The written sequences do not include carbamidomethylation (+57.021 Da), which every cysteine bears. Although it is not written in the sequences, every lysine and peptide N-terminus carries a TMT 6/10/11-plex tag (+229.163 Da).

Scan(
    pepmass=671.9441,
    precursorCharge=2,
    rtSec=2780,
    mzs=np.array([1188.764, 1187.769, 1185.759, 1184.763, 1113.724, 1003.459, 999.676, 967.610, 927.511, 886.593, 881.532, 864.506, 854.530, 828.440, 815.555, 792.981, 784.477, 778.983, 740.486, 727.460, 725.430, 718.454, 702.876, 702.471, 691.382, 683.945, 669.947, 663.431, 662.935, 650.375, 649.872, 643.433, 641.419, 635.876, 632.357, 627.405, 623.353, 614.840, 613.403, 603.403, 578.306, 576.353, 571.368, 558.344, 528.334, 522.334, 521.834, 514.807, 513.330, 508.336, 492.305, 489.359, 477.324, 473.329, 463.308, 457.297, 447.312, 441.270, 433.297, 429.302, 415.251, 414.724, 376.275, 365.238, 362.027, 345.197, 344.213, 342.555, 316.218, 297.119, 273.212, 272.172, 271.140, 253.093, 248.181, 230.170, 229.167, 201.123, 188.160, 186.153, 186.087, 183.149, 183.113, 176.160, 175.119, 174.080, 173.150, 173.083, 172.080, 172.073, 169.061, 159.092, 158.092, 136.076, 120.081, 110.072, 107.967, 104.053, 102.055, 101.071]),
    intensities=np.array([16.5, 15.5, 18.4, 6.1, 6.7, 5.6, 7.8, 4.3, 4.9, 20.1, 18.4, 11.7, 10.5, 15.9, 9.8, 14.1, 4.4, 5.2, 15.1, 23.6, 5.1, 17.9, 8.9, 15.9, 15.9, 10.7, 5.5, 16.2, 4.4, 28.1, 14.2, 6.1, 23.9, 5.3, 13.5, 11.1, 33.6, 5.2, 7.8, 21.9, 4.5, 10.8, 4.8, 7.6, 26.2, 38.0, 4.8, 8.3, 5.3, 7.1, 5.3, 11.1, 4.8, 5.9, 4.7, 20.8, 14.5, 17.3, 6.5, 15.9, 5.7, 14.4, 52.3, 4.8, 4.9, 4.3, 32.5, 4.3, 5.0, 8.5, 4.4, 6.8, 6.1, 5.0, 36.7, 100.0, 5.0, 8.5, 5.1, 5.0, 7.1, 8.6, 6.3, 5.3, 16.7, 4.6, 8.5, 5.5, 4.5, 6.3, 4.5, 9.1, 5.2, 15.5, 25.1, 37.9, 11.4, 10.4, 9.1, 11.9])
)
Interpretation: LNIGLNLK - 0.80 / NLIGLNLK - 0.10
Precursor neutral mass: 1341.874 Da
Peak annotations for the leading candidate: whole tag = 230.170, y1 = 376.275, a2 = 429.302, b2 = 457.297, y2 = 489.359, y7-NH3++ = 492.305, y3 = 603.403, b4 = 627.405, precursor-H2O++ = 662.935, precursor-NH3++ = 663.431, b5 = 740.486, b6 = 854.530, y6 = 886.593, b7 = 967.610

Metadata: The sample comes from Eriocheir sinensis. Experimental condition: material: androgenic gland. Digest: trypsin. For these measurements the instrument was Q Exactive HF and fragmentation was done by HCD.